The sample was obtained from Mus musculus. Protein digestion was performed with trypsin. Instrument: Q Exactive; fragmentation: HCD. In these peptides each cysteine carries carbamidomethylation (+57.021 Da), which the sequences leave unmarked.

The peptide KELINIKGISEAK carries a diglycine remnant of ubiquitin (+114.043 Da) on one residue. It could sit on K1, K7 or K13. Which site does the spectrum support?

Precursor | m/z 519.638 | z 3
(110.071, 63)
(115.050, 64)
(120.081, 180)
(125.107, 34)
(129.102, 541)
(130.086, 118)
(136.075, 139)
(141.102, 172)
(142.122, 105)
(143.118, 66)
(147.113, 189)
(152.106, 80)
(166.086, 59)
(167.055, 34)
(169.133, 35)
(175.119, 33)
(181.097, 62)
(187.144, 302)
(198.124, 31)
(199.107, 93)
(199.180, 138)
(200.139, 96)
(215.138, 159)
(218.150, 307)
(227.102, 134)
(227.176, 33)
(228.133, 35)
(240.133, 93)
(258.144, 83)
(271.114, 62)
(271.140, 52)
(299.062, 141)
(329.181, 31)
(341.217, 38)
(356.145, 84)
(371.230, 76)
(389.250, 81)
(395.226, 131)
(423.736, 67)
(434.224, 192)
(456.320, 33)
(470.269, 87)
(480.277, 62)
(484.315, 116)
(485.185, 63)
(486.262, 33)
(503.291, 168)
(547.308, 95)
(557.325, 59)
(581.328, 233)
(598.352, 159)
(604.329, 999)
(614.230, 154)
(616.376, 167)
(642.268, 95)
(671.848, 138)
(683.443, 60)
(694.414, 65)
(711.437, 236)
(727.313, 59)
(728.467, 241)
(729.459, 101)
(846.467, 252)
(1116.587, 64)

What is seen for b4 at 484.315, b6 at 711.437 and y7 at 846.467 fits K7 and does not fit K1. The modification must be on K7, not on K13, to fit y2 at 218.150, y4 at 434.224 and y6 at 604.329. The answer is K7, corresponding to KELINIK[+114.0429]GISEAK.

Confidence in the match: very strong, 99%
Fragment annotation:
- y1-H2O, 129.102
- y1-NH3, 130.086
- y1, 147.113
- internal LI-CO, 199.180
- y2-H2O, 200.139
- y2, 218.150
- internal LI, 227.176
- internal IN, 228.133
- b2-H2O, 240.133
- b2, 258.144
- y3-H2O, 329.181
- internal LIN, 341.217
- b3, 371.230
- y7++, 423.736
- y4, 434.224
- a4, 456.320
- internal NIK[+114.0429], 470.269
- y8++, 480.277
- b4, 484.315
- y5, 547.308
- b5-NH3, 581.328
- b5, 598.352
- y6, 604.329
- a6, 683.443
- b6-NH3, 694.414
- b6, 711.437
- y7, 846.467